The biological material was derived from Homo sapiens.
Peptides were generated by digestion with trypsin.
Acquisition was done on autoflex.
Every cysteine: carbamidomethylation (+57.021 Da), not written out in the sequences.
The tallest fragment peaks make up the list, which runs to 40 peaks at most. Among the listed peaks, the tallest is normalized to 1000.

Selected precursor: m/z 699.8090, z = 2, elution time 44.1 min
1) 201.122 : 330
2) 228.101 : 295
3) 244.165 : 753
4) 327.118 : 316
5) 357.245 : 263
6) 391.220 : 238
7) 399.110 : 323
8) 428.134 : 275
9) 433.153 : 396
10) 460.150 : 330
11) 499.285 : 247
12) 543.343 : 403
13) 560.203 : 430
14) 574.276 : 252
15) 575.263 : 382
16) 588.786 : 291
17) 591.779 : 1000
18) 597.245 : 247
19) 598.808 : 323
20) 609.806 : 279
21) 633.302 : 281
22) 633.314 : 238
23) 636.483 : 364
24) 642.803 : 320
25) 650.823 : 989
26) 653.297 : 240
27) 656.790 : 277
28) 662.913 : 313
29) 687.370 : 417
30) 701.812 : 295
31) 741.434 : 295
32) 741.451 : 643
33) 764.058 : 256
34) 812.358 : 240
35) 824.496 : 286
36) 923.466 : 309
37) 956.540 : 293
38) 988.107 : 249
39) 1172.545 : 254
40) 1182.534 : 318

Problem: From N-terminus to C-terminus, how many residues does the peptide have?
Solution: The peptide is 12 residues long.

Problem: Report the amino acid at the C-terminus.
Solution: Lysine, symbol K.

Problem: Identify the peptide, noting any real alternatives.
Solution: SEEMT(+79.97)PTSVIPK, high, 90%; else S(+79.97)EEMTPTSVIPK, very low, 10%
The site of the modification is ambiguous.

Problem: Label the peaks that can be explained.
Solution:
244.165: y2
357.245: y3
543.343: y5
741.451: y7
1182.534: y10
591.779: y10(2+)
824.496: y8-H3PO4
560.203: b5-H3PO4
650.823: precursor-H3PO4(2+)

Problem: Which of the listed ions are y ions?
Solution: y2, y3, y5, y7 and y10.

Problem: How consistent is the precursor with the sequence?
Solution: We calculate m/z 699.8148, so the error is -8.2 ppm.